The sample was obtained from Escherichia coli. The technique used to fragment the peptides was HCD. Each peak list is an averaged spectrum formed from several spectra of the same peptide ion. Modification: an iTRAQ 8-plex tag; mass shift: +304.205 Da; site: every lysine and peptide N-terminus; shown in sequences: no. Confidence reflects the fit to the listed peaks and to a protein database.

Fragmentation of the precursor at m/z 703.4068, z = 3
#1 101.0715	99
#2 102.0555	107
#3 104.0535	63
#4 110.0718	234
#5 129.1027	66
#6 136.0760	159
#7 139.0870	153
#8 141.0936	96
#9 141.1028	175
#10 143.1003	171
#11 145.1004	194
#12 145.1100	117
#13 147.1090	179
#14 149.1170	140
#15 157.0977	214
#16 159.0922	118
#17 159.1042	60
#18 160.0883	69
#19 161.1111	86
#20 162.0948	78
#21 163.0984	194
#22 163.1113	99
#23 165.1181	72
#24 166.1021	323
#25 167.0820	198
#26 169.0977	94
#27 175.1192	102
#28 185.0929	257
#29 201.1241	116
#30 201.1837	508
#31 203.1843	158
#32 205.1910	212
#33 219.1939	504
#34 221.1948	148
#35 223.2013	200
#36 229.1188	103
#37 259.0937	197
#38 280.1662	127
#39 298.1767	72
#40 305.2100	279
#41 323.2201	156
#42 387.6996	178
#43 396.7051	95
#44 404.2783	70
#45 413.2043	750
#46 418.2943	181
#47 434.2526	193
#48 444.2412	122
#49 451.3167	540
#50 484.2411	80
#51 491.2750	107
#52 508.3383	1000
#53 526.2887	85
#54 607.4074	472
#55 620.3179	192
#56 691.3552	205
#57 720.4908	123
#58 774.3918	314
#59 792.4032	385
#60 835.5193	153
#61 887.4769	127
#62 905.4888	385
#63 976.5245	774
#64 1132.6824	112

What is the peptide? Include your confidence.
EGEATLAPSLDLVGK - 99%

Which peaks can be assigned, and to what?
{"y2": 508.3383, "b7": 976.5245, "internal PSLD": 413.2043, "y1": 451.3167, "y3": 607.4074, "b5": 792.4032, "b6": 905.4888, "b5-H2O": 774.3918, "tag ion": 305.2100, "b4": 691.3552, "b1": 434.2526, "b3": 620.3179, "y5": 835.5193, "internal PSL-H2O": 280.1662, "b6-H2O": 887.4769, "y4": 720.4908, "y8": 1132.6824, "E immonium": 102.0555, "b2": 491.2750, "internal PSLDL": 526.2887, "internal PSL": 298.1767}

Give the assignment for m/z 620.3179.
At m/z 620.3179 the ion is b3, which denotes the first 3 residues (EGE), charge 1+.